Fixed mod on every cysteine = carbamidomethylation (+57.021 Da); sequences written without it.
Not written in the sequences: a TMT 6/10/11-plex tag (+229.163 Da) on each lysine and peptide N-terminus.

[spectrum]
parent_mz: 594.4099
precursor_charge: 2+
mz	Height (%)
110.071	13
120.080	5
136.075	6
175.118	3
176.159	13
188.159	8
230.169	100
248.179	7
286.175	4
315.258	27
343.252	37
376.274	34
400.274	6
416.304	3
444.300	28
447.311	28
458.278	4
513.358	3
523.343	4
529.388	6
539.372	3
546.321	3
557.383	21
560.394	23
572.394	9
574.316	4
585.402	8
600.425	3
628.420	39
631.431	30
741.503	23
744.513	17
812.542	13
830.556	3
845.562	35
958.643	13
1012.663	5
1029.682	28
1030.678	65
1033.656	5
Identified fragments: intact tag 230.169 | int(TLA) 286.175 | a1+ 315.258 | b1+ 343.252 | y1+ 376.274 | a2+ 416.304 | b2+ 444.300 | y2+ 447.311 | a3+ 529.388 | b3-H2O+ 539.372 | b3+ 557.383 | y3+ 560.394 | precursor-H2O++ 585.402 | a4+ 600.425 | b4+ 628.420 | y4+ 631.431 | b5+ 741.503 | y5+ 744.513 | b6+ 812.542 | y6+ 845.562
Proposed sequence: LTLALAK, 0.99
Modified residues: only the fixed ones
Bond coverage: 6 of 6
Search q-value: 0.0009
Organism: Nematostella vectensis
Neutral mass: 1186.805 Da

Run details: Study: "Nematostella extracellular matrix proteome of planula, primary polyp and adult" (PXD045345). Sample: Nematostella vectensis. The sample: material: decellularized mesoglea (extracellular matrix). The protease here was trypsin. The data come from Q Exactive.